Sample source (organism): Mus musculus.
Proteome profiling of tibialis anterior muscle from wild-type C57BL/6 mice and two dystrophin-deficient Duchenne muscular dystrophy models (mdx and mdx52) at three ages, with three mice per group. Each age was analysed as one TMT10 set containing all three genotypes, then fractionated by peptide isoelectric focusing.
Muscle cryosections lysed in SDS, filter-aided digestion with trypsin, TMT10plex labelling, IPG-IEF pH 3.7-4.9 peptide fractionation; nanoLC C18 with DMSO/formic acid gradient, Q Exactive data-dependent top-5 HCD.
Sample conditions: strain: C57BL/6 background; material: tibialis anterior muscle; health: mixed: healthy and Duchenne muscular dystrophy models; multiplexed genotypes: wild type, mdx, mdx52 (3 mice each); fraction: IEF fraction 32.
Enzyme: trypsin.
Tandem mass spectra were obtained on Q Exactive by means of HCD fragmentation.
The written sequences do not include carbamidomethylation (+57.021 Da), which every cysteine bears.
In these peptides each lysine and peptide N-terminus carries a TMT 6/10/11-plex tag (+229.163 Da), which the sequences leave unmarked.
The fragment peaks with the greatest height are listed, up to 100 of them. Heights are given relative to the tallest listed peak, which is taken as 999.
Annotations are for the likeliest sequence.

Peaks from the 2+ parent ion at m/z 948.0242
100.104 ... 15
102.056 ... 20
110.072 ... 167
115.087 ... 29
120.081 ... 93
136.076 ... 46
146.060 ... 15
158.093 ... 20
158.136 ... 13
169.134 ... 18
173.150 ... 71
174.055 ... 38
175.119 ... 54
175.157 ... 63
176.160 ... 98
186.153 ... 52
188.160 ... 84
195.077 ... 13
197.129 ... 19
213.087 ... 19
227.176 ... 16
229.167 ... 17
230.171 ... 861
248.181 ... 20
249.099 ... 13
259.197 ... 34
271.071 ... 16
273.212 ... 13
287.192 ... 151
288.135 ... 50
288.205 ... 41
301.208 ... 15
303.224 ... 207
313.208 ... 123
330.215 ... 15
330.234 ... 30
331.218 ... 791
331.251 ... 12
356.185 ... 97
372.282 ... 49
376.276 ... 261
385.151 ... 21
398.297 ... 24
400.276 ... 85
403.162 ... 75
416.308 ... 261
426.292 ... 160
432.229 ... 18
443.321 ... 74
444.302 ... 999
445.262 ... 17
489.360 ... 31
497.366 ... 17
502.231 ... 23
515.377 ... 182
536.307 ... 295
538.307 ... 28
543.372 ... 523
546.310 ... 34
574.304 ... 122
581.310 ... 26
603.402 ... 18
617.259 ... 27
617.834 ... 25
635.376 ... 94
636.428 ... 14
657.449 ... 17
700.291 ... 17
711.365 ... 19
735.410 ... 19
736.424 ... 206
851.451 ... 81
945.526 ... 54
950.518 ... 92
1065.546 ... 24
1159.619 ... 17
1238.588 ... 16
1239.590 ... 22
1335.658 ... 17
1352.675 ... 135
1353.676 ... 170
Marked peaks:
ion	m/z
y(1)	376.276
y(2)	536.307
y(3)	635.376
y(4)	736.424
y(5)	851.451
y(6)	950.518
y(7)	1065.546
y(9)	1352.675
b(1)	331.218
b(2)	444.302
b(3)	543.372
b(6)	945.526
b(8)	1159.619
y(8)-NH3	1238.588
y(9)-NH3	1335.658
b(2)-H2O	426.292
a(1)	303.224
a(2)	416.308
a(3)	515.377
internal VP-CO	169.134
internal VP	197.129
internal PW[Trp->Kynurenin]	288.135
internal PW[Trp->Kynurenin]D	403.162
internal VPW[Trp->Kynurenin]D	502.231
internal PW[Trp->Kynurenin]DVD	617.259
whole tag	230.171
y(8)-NH3 isotope	1239.590
y(9) isotope	1353.676
Rank 1: TIVPW[Trp->Kynurenin]DVDTVCK
Reliability: highly likely, 90%
Lower-ranked matches: none close
Mods: oxidation to kynurenine on W5
Calculated mass: 1894.0276 Da
Mass error: +3.3 ppm
Bonds covered: 10 of 11
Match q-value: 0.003
Source protein: 2-oxoisovalerate dehydrogenase subunit beta, mitochondrial (Bckdhb, Q6P3A8)
Protein positions: 304-315
Taxon: Mus musculus
Precursor neutral mass: 1894.034 Da
Residues the ladder does not order: P4-W5